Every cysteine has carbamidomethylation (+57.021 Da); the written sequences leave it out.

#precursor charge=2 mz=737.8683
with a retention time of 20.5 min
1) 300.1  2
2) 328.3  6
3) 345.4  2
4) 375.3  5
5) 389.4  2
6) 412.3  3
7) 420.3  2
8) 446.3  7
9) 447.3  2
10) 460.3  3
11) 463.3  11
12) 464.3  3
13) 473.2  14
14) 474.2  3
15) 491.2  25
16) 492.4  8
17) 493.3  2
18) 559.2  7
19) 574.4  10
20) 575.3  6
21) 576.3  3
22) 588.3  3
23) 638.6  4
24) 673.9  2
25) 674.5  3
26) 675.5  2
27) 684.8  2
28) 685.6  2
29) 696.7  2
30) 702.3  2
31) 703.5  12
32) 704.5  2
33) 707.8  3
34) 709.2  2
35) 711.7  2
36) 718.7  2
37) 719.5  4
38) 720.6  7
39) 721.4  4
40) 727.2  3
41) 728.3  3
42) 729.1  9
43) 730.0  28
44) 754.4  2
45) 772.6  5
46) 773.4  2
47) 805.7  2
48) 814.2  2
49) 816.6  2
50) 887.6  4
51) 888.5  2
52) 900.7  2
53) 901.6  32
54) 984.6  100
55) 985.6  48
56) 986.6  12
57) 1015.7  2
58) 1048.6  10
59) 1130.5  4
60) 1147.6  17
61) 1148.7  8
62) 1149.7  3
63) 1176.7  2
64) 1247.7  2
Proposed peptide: AGAGAYPAIQDDGLR
How sure: 99%
Molecular formula: C63H99N19O22
Mass error: +0.6 ppm
Matched intensity: 63%
Bond coverage: 9 of 14
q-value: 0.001
From protein: Hypothetical_protein_-_conserved (LINF_340013300, A0A6L0XYQ8)
Measured neutral mass: 1473.722 Da
Ion assignments:
  300.1 a5
  345.4 y3
  460.3 y4
  463.3 a6
  473.2 b6-H2O
  491.2 b6
  492.4 b6+i
  574.4 y10(2+)
  575.3 y5
  576.3 y5+i
  588.3 b7
  673.9 y13(2+)
  703.5 y6
  704.5 y6+i
  729.1 p-H2O(2+)
  754.4 b9-H2O
  772.6 b9
  773.4 b9+i
  816.6 y7
  887.6 y8
  888.5 y8+i
  900.7 b10
  984.6 y9
  985.6 y9+i
  1130.5 b12
  1147.6 y10
  1148.7 y10+i

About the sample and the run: The origin of the sample is Leishmania infantum. Conditions of this sample: material: promastigote cells; genotype: parental Cas9 T7 (untagged control); treatment: anti-myc pull-down, no bait (control); extract: anti-myc immunoprecipitate, on-bead tryptic digest. Cleaved with trypsin. The peptide ions were fragmented by CID; the mass spectrometer was LTQ Orbitrap Velos. The fragment scans are low resolution (about ±0.5 m/z).